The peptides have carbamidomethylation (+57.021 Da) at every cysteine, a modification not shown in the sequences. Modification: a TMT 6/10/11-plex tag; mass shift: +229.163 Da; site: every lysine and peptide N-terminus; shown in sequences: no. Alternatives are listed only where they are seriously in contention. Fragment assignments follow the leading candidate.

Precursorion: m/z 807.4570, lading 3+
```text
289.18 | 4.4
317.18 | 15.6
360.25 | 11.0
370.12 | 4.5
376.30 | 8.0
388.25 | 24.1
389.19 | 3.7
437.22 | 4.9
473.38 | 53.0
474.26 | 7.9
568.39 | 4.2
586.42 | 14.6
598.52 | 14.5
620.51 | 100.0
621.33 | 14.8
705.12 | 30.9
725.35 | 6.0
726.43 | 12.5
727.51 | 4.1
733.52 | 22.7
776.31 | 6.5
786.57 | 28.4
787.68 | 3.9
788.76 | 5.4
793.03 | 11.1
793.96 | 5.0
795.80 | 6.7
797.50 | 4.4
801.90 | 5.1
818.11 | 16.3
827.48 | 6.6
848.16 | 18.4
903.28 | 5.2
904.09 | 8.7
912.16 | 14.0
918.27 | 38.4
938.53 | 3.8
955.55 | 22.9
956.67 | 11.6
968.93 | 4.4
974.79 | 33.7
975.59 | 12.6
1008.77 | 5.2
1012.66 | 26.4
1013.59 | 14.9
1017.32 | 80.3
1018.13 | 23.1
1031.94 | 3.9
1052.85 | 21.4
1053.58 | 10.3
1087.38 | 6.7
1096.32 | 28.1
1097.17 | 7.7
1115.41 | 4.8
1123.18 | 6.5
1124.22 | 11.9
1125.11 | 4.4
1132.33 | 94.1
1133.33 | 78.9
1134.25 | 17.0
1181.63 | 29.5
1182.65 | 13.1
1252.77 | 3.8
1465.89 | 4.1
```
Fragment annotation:
| m/z | ion |
|---|---|
| 376.30 | y1 +K |
| 473.38 | y2 +P |
| 586.42 | y3 +L |
| 786.57 | y5 +AE |
| 1012.66 | y7 +PE |
| 620.51 | y9^2 +AR |
| 1465.89 | y11 +PE |
| 733.52 | y11^2 |
| 797.50 | y12^2 +Q |
| 848.16 | y13^2 +T |
| 912.16 | y14^2 +Q |
| 1017.32 | y16^2 +PI |
| 1052.85 | y17^2 +A |
| 317.18 | b1 +S |
| 388.25 | b2 +A |
| 598.52 | b4 +PI |
| 726.43 | b5 +Q |
| 827.48 | b6 +T |
| 955.55 | b7 +Q |
| 1181.63 | b9 +PE |
| 1252.77 | b10 +A |
| 705.12 | b11^2 +R |
| 818.11 | b13^2 +PE |
| 918.27 | b15^2 +AE |
| 974.79 | b16^2 +L |
| 568.39 | y3-H2O |
| 938.53 | b7-NH3 |
| 289.18 | a1 |
| 360.25 | a2 |
| 389.19 | b2 isotope |
| 474.26 | y2 isotope |
| 727.51 | b5 isotope |
| 787.68 | y5 isotope |
| 956.67 | b7 isotope |
| 1013.59 | y7 isotope |
| 1182.65 | b9 isotope |
Putative IDs:
1. SAPIQTQPEARPEAELPK (99%)
PTMs: only the fixed ones | Formula: C101[13C]8H180N26[15N]2O33 | Monoisotopic mass: 2419.3477 Da | Explained intensity: 64% | Backbone bonds with an ion: 13 of 17 | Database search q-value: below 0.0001 | Protein: Protein AHNAK2 (AHNAK2, Q8IVF2) | Location: 5672-5689 | Organism: Homo sapiens | Order not fixed by the main ion series: P3-I4, P8-E9, P12-E13, A14-E15

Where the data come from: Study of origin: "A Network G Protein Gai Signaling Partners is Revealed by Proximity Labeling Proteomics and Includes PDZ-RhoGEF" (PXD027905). The sample is from Homo sapiens. Cleavage enzyme: trypsin. The instrument was Orbitrap Fusion, and the fragmentation method was CID. Fragments were measured at unit resolution, so match them within 0.5 m/z.